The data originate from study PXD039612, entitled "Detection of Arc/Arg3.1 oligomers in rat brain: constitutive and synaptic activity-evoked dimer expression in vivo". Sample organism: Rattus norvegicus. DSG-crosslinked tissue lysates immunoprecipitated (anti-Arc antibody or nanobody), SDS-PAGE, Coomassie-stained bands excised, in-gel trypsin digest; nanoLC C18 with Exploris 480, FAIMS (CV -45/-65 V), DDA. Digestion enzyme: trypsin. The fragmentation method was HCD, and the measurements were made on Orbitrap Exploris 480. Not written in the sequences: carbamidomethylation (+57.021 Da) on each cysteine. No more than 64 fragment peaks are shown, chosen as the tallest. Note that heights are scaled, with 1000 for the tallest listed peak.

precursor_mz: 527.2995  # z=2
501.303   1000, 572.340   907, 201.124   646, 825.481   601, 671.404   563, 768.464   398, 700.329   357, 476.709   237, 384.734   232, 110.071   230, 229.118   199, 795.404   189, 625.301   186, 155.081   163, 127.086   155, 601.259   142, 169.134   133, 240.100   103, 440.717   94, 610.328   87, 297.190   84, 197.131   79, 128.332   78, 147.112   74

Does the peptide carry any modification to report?
No, there is none to report.

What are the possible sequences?
#1 DLGPVAPASVK | 99%

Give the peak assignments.
y5: 501.303
y6: 572.340
a2: 201.124
y9: 825.481
y7: 671.404
y8: 768.464
y8(2+): 384.734
b2: 229.118
internal GP: 155.081
internal GP-CO: 127.086
y1: 147.112

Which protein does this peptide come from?
Microtubule-associated protein 6 (Map6, Q63560), residues 701 to 711.

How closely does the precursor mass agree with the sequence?
With a calculated m/z of 527.3006, the error comes to -2.1 ppm.

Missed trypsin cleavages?
Count: 0.

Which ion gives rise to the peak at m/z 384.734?
That's y8(2+) at m/z 384.734, in other words the last 8 residues (PVAPASVK), charge 2+.